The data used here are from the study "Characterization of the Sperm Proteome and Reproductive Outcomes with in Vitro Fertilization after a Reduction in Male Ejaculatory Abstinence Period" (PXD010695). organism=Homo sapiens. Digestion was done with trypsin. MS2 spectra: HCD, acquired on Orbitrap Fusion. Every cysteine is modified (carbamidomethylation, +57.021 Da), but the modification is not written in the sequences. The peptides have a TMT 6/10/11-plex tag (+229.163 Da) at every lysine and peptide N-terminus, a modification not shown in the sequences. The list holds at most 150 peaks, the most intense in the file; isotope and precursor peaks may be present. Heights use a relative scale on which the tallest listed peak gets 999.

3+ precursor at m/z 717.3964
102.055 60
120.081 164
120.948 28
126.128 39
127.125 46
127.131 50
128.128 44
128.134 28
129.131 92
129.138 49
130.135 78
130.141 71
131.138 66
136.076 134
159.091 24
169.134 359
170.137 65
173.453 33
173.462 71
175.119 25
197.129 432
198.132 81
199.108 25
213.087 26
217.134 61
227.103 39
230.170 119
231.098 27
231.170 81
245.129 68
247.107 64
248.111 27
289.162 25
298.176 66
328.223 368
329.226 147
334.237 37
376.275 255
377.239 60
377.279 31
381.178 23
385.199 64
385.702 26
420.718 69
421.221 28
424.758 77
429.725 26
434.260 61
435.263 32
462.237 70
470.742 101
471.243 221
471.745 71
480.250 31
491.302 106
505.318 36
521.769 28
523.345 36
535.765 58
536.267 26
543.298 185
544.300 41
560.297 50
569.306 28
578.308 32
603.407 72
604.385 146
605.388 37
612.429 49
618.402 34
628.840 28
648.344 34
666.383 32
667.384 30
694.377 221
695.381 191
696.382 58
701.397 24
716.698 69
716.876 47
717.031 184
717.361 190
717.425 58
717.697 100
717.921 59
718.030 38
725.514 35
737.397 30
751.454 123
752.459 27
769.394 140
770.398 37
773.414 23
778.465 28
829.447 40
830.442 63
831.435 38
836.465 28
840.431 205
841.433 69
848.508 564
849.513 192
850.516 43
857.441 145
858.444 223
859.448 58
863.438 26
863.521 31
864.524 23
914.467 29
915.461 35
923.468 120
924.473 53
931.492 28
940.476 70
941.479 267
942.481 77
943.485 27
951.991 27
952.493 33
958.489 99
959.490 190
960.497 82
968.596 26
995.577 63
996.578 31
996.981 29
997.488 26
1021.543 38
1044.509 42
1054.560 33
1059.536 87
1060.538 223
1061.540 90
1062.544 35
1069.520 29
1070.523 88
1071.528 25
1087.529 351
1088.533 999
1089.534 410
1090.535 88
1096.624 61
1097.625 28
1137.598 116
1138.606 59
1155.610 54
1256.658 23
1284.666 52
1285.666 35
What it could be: {"SPEPEATLTFPFLDK": "99%"}
Modified residues: only the fixed ones | Chemical formula: C95[13C]8H158N18[15N]2O29 | Calculated monoisotopic mass: 2149.1713 Da | Cleavages seen: 11 of 14 | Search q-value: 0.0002 | Source protein: LIM and calponin homology domains-containing protein 1 (LIMCH1, Q9UPQ0) | Position in protein: 718-732 | Neutral mass: 2149.167 Da
Fragment ions: Imm-E 102.055; Imm-F 120.081; reporter 126.128; reporter 127.125; reporter 127.131; reporter 128.128; reporter 128.134; reporter 129.131; reporter 129.138; reporter 130.135; reporter 130.141; reporter 131.138; cleaved tag 230.170; y1 376.275; y1 M+1 377.279; y5 2+ 424.758; y2 491.302; b3 543.298; b3 M+1 544.300; y3 604.385; y3 M+1 605.388; y4 751.454; y4 M+1 752.459; b5 769.394; b5 M+1 770.398; b6 840.431; b6 M+1 841.433; y5 848.508; y5 M+1 849.513; y5 M+2 850.516; b7-H2O 923.468; b7-H2O M+1 924.473; b7 941.479; b7 M+1 942.481; b7 M+2 943.485; y6 995.577; y6 M+1 996.578; b8 1054.560; y7 1096.624; y7 M+1 1097.625; b9-H2O 1137.598; b9-H2O M+1 1138.606; b9 1155.610; b10-H2O 1284.666; b10-H2O M+1 1285.666